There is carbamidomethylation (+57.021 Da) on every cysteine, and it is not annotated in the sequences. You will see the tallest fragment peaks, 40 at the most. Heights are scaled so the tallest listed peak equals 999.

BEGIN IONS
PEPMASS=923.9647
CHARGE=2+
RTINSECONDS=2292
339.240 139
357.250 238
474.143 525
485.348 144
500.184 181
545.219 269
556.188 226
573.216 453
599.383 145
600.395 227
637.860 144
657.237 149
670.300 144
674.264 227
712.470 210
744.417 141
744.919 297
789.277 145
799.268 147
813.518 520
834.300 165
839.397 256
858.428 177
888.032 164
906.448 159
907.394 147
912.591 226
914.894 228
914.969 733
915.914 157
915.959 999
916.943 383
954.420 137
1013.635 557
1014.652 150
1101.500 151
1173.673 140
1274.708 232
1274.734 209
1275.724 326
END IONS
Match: EDDNVTCTVTLNKPIK (confidence 0.50); or EDDNVTCTVTLNKPLK (confidence 0.50)
Labelled peaks for the leading candidate:
y3-H2O+: 339.240
y3+: 357.250
b4+: 474.143
y4+: 485.348
a5+: 545.219
b5-NH3+: 556.188
b5+: 573.216
y5+: 599.383
y11++: 637.860
b6-NH3+: 657.237
b6+: 674.264
y6+: 712.470
y13++: 744.417
y7+: 813.518
b7+: 834.300
y8+: 912.591
precursor-H2O++: 914.969
y9+: 1013.635
y10+: 1173.673
y11+: 1274.708

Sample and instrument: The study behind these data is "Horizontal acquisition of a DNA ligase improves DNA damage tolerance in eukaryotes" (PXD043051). The origin of the sample is Adineta vaga. Conditions of this sample: material: whole animal soluble protein extract. Digest: trypsin. The spectra were recorded on timsTOF Pro.